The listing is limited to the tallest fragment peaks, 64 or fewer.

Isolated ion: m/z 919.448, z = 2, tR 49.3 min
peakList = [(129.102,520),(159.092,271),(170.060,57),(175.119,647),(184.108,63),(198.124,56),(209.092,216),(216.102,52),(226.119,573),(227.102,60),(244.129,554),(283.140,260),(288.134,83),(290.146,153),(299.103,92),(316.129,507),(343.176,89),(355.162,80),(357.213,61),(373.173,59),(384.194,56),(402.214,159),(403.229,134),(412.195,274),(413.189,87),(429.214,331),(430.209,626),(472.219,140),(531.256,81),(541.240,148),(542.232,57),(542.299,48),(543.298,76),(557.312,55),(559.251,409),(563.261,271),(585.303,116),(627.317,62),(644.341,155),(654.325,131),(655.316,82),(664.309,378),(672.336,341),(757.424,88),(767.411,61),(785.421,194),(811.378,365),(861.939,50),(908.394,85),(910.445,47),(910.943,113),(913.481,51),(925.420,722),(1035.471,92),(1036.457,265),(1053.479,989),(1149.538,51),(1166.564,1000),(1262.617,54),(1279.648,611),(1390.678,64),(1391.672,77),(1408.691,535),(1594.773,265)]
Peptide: DKWELLQNFTC[Carbamidomethyl]LDR (confidence 99%)
Molecular formula: C81H124N22O25S
Calculated mass: 1836.8829 Da
Bonds covered: 13 of 13
Residues whose order the peaks leave open: none
Matched peaks:
175.119 y1
290.146 y2
403.229 y3
563.261 y4
664.309 y5
811.378 y6
925.420 y7
1053.479 y8
1166.564 y9
1279.648 y10
1408.691 y11
1594.773 y12
861.939 y13^2
244.129 b2
430.209 b3
559.251 b4
672.336 b5
785.421 b6
913.481 b7
908.394 y7-NH3
1035.471 y8-H2O
1036.457 y8-NH3
1149.538 y9-NH3
1262.617 y10-NH3
1390.678 y11-H2O
1391.672 y11-NH3
226.119 b2-H2O
227.102 b2-NH3
412.195 b3-H2O
541.240 b4-H2O
654.325 b5-H2O
655.316 b5-NH3
767.411 b6-H2O
402.214 a3
531.256 a4
644.341 a5
757.424 a6
910.445 parent-H2O^2
910.943 parent-NH3^2
288.134 internal WE-CO
316.129 internal WE
429.214 internal WEL
542.299 internal WELL
557.312 internal KWEL
159.092 W immonium

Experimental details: The sample: run type: standard. Peptide fragmentation: HCD. The peptides are synthetic standards.